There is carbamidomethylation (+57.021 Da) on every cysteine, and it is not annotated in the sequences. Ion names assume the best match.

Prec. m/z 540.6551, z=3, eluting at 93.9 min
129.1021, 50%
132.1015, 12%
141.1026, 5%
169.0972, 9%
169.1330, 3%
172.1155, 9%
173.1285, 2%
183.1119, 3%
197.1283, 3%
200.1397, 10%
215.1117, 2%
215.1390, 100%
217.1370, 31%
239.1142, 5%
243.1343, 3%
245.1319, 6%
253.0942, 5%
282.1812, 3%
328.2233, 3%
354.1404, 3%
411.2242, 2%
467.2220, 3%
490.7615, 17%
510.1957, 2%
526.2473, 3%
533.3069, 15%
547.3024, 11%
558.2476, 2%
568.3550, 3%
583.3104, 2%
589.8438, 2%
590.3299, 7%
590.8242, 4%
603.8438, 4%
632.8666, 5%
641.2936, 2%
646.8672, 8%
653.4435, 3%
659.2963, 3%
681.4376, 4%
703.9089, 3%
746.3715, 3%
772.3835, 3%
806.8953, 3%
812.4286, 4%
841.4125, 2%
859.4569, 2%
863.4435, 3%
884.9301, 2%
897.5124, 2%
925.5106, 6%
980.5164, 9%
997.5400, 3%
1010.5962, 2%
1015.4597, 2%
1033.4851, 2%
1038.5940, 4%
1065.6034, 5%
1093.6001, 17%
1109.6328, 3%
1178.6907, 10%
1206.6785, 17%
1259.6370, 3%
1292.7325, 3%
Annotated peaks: 215.1390 (y2), 328.2233 (y3), 1010.5962 (y9), 200.1397 (b2), 590.3299 (b11^2+), 1292.7325 (b12), 646.8672 (b12^2+), 197.1283 (y2-18), 183.1119 (b2-17), 411.2242 (b8-17^2+), 282.1812 (PAL internal), 526.2473 (PALED internal)
Hits:
1. AKPALEDLRQGLLPV (confidence 80%)

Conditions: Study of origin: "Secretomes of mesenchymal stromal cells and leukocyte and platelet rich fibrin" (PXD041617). Sample origin: Homo sapiens. Conditions of this sample: material: L-PRF conditioned medium; extract: conditioned medium, 3 kDa ultrafiltration. Protease: trypsin. Note that the data were acquired on LTQ Orbitrap Elite with HCD fragmentation.